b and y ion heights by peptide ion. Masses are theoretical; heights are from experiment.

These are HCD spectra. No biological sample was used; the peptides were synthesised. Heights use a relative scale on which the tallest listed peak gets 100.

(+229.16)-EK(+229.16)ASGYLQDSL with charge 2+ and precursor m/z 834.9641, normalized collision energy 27
219.134	1	y2
359.213	2	b1
462.219	4	y4
547.816	6	b6^2+
575.304	2	y5
604.358	15	b7^2+
668.387	35	b8^2+
716.471	1	b2
725.901	100	b9^2+
769.417	39	b10^2+
787.508	2	b3
795.388	1	y7
1094.625	4	b6
1207.709	7	b7
1450.794	1	b9

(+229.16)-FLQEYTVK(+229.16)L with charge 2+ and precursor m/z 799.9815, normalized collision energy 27
377.239	48	b1
489.360	33	y2
490.323	34	b2
588.428	9	y3
618.381	22	b3
689.476	16	y4
734.434	100	b8^2+
747.424	26	b4
852.539	20	y5
910.487	11	b5
981.582	12	y6
1011.535	5	b6
1109.640	13	y7
1110.603	12	b7
1222.724	12	y8

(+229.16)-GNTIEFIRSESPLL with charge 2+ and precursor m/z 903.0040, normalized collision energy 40
132.102	6	y1
245.186	16	y2
287.192	29	b1
342.239	24	y3
401.235	31	b2
429.271	4	y4
502.282	56	b3
580.835	13	b8^2+
615.366	42	b4
624.351	4	b9^2+
688.872	16	b10^2+
732.388	3	b11^2+
744.409	100	b5
780.915	4	b12^2+
801.446	8	y7
837.457	7	b13^2+
891.477	59	b6
914.531	5	y8
1004.561	17	b7
1061.599	15	y9
1190.642	15	y10
1303.726	8	y11
1404.773	6	y12
1518.816	4	y13

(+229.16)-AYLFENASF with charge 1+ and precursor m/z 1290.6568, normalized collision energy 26
301.207	14	b1
464.271	30	b2
567.241	1	y5
577.355	58	b3
714.309	1	y6
724.423	53	b4
827.393	1	y7
853.466	74	b5
967.509	70	b6
990.457	3	y8
1038.546	100	b7
1125.578	60	b8

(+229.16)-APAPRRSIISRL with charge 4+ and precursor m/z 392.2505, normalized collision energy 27
293.522	18	b6^3+
301.207	100	b1
375.235	45	y3
422.598	18	y11^3+
469.297	18	b3
488.319	27	y4

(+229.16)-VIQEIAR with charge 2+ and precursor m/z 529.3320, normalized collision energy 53
175.119	97	y1
246.156	15	y2
329.239	100	b1
359.240	18	y3
442.323	70	b2
488.283	4	y4
570.381	47	b3
616.341	3	y5
699.424	15	b4
729.425	5	y6

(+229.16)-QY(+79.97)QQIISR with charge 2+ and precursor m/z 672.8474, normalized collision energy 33
175.119	100	y1
262.151	87	y2
358.229	43	b1
375.235	62	y3
488.319	24	y4
601.258	19	b2
616.378	12	y5
729.317	30	b3
744.436	12	y6
857.376	77	b4
970.460	72	b5
987.466	27	y7
1083.544	43	b6
1170.576	19	b7

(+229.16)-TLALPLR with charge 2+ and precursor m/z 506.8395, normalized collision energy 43
175.119	67	y1
288.203	2	y2
331.218	21	b1
385.256	16	y3
444.302	31	b2
498.340	8	y4
515.339	100	b3
569.377	10	y5
628.423	74	b4
682.461	13	y6
725.476	2	b5

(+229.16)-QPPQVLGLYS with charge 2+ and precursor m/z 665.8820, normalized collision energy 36
269.113	18	y2
358.229	38	b1
455.282	6	b2
680.393	100	b4
779.461	76	b5
892.545	14	b6
949.567	74	b7
1062.651	15	b8

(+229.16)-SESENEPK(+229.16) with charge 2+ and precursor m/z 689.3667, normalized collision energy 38
317.202	17	b1
376.276	11	y1
446.245	26	b2
473.328	100	y2
533.277	9	b3
602.371	6	y3
662.319	23	b4
716.414	14	y4
776.362	25	b5
845.457	8	y5
905.405	54	b6
932.489	11	y6

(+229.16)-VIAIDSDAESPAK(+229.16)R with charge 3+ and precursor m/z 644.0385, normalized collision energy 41
175.119	52	y1
266.692	2	y2^2+
329.239	100	b1
350.737	19	y4^2+
394.253	57	y5^2+
442.323	60	b2
458.774	4	y6^2+
494.293	71	y7^2+
513.360	90	b3
532.377	3	y2
551.806	3	y8^2+
595.322	29	y9^2+
603.414	2	y3
626.444	32	b4
652.836	7	y10^2+
700.467	16	y4
709.378	8	y11^2+
741.471	37	b5
744.896	14	y12^2+
787.499	19	y5
801.438	13	y13^2+
828.503	5	b6
878.498	3	b13^2+
916.541	6	y6
943.530	31	b7
987.578	16	y7
1014.567	7	b8
1102.605	4	y8
1143.609	5	b9
1189.637	10	y9
1230.641	2	b10
1304.664	11	y10
1417.748	5	y11
1488.786	5	y12
1601.870	2	y13